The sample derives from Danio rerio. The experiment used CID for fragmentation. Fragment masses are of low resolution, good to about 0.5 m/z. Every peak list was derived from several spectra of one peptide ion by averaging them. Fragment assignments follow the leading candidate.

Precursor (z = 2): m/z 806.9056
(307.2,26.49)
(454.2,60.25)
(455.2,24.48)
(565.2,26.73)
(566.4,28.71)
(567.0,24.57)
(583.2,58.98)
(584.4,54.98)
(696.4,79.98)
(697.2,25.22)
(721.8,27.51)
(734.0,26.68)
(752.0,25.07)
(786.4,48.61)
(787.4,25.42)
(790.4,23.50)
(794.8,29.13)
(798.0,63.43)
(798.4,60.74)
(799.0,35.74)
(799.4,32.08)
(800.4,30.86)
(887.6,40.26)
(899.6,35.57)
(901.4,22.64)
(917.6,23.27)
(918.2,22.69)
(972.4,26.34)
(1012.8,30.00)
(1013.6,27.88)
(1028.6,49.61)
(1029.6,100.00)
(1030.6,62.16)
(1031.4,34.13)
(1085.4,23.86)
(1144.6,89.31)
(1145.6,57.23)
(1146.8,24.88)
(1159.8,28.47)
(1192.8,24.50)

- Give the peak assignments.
  307.2,y2 +C[Carbamidomethyl]K
454.2,y3 +F
583.2,y4 +E
696.4,y5 +I
972.4,y7 +YI
1029.6,y8 +G
1144.6,y9 +D
721.8,y13++
917.6,b10
1159.8,b12 +IE
566.4,b7-H2O
786.4,b9-H2O
798.0,precursor-H2O++
455.2,y3 M+1
787.4,b9-H2O M+1
1145.6,y9 M+1

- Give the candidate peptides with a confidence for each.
  1. IGAGGLDGYIIEFC[Carbamidomethyl]K: very strong

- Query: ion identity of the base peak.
  At m/z 1029.6 the ion is y8, which denotes the last 8 residues (GYIIEFCK), charge 1+.

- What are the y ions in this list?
  y2, y3, y4, y5, y7, y8, y9 and y13.